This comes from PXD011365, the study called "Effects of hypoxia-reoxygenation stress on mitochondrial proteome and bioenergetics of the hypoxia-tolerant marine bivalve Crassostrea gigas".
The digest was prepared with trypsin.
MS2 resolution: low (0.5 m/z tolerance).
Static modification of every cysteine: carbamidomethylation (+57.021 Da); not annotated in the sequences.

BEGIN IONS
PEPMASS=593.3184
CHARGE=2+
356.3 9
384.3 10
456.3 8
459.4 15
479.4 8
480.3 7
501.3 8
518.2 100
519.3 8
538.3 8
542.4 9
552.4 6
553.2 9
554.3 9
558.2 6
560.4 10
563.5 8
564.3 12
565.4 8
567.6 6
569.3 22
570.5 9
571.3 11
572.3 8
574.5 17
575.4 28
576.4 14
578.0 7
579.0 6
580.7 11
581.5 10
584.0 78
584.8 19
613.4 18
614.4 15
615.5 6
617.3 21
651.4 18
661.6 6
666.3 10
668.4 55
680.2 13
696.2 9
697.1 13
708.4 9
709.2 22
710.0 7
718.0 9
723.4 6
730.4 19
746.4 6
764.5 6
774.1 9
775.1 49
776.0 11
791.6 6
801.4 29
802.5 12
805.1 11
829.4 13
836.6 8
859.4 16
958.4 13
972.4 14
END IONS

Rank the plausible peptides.
VNIELVPCNK
Reliability: 0.99

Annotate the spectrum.
518.2 → y4
617.3 → y5
730.4 → y6
859.4 → y7
972.4 → y8
456.3 → b4
569.3 → b5
668.4 → b6
552.4 → b5-NH3
651.4 → b6-NH3
584.0 → parent-H2O(2+)
519.3 → y4 iso1
570.5 → b5 iso1